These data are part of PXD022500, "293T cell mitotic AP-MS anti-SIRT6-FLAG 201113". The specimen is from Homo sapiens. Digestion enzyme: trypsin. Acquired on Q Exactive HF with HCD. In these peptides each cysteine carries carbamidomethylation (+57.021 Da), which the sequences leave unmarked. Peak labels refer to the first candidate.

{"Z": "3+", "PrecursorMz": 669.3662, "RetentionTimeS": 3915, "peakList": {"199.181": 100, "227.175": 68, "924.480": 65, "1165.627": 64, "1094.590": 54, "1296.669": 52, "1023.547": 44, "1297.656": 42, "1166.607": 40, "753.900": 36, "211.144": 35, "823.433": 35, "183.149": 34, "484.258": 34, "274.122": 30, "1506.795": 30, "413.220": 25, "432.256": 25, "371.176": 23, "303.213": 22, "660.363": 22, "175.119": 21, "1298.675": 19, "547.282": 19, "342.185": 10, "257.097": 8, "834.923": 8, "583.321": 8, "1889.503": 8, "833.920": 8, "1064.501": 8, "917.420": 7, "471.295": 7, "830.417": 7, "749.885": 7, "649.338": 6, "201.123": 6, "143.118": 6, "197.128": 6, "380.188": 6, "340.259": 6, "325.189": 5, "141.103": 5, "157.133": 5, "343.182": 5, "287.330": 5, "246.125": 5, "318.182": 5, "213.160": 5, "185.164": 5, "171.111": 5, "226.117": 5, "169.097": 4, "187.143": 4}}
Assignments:
  175.119 y1
  303.213 y2
  432.256 y3
  547.282 y4
  660.363 y5
  823.433 y6
  924.480 y7
  1023.547 y8
  1094.590 y9
  1165.627 y10
  583.321 y10 2+
  1296.669 y11
  1506.795 y13
  753.900 y13 2+
  833.920 y14 2+
  227.175 b2
  340.259 b3
  199.181 a2
  143.118 internal-AV-CO
  171.111 internal-AV
  183.149 internal-PL-CO
  201.123 internal-VT
  211.144 internal-PL
  246.125 internal-LC-CO
  274.122 internal-LC
  342.185 internal-PLM
  371.176 internal-LCP
  413.220 internal-PLMA
  484.258 internal-ILCP
ID: LILCPLMAAVTYIDEKR
Reliability: 99%
Close rivals: none found
Chemical formula: C90H152N22O25S2; Calculated monoisotopic mass: 2005.0740 Da; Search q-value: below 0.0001; Species: Homo sapiens; Neutral mass: 2005.077 Da